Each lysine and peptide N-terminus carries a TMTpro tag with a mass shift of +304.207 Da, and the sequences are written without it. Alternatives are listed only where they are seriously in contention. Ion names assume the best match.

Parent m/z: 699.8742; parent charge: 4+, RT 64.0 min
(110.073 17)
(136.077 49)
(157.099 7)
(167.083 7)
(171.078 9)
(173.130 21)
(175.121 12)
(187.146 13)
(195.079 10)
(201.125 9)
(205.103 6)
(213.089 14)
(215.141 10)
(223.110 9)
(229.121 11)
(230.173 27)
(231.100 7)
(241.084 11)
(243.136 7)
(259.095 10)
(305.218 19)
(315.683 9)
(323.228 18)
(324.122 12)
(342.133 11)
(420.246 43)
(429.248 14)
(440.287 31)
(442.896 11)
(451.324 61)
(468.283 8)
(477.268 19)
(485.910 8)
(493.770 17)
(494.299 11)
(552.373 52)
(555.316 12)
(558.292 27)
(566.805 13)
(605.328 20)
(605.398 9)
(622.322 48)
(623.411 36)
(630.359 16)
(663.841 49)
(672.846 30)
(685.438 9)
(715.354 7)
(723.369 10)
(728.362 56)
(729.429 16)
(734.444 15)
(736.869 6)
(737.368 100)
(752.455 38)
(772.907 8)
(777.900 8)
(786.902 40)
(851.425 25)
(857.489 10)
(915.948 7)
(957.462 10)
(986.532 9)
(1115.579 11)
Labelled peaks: 110.073 imm H | 187.146 internal-TI-CO | 201.125 internal-EV-CO | 213.089 internal-TE-H2O | 215.141 internal-TI | 229.121 internal-EV | 231.100 internal-TE | 241.084 internal-EE-H2O | 243.136 internal-IE | 259.095 internal-EE | 305.218 tag ion | 315.683 b3²⁺ | 420.246 b5-H2O²⁺ | 429.248 b5²⁺ | 451.324 y1 | 493.770 b6²⁺ | 552.373 y2 | 558.292 b7²⁺ | 605.398 y3-H2O | 622.322 b8²⁺ | 623.411 y3 | 630.359 b3 | 663.841 b9-H2O²⁺ | 672.846 b9²⁺ | 728.362 b10-H2O²⁺ | 729.429 b4 | 734.444 y4-H2O | 737.368 b10²⁺ | 752.455 y4 | 777.900 b11-H2O²⁺ | 786.902 b11²⁺ | 851.425 b12²⁺ | 857.489 b5 | 915.948 b13²⁺ | 957.462 b14-H2O²⁺ | 986.532 b6 | 1115.579 b7
Best candidate: TSHVQEEQTEVEETIEATK (confidence 99%)
PTMs: only the fixed ones | Precursor error: +12.7 ppm | Bonds covered: 15 of 18 | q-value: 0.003 | Protein match: Neurofilament light polypeptide (Nefl, P08551) | Neutral mass: 2795.468 Da | Specificity: one end was not made by the enzyme | Residues the ladder does not order: T1-H3, T14-I15

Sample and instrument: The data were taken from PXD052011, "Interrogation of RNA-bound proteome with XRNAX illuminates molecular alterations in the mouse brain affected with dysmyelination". The sample under study is from Mus musculus. Trizol phase separation; XRNAX interphase extraction after 254 nm UV crosslinking, silica purification, RNase A; trypsin digestion, on-column TMT labelling, high-pH fractionation; nano-LC PepMap C18, Q Exactive HF-X, HCD, data-dependent acquisition. Sample details: material: whole brain. The enzyme used for digestion was trypsin. Tandem mass spectra were obtained on Q Exactive HF-X by means of HCD fragmentation.